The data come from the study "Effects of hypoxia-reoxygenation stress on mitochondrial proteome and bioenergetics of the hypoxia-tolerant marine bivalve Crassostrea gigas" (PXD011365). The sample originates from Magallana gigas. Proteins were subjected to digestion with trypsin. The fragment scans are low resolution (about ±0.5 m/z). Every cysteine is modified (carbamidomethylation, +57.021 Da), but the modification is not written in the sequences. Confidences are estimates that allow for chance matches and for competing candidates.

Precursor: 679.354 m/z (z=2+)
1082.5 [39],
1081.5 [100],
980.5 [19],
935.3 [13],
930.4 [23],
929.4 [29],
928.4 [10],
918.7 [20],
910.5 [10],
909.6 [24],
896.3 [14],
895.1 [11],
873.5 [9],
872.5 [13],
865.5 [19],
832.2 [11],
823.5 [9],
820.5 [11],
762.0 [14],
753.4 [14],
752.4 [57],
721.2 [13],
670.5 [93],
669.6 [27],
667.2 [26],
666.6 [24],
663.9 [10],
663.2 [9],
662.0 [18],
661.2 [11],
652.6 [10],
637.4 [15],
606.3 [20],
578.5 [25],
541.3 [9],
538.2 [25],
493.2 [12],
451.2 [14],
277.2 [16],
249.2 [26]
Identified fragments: 451.2 y3, 538.2 y4, 637.4 y5, 752.4 y6, 865.5 y7, 980.5 y8, 1081.5 y9, 541.3 y9^2, 277.2 b2, 493.2 b4, 606.3 b5, 721.2 b6, 820.5 b7, 249.2 a2, 670.5 precursor-18^2, 753.4 y6 M+1, 1082.5 y9 M+1
Potential peptides:
* YITDIDVSYIR | 99%
Modified residues: none; Chemical formula: C62H96N14O20; Theoretical neutral mass: 1356.6925 Da; Share of listed intensity explained: 58%; Backbone bonds with an ion: 7 of 10; Residues whose order the peaks leave open: Y1-I2, Y9-R11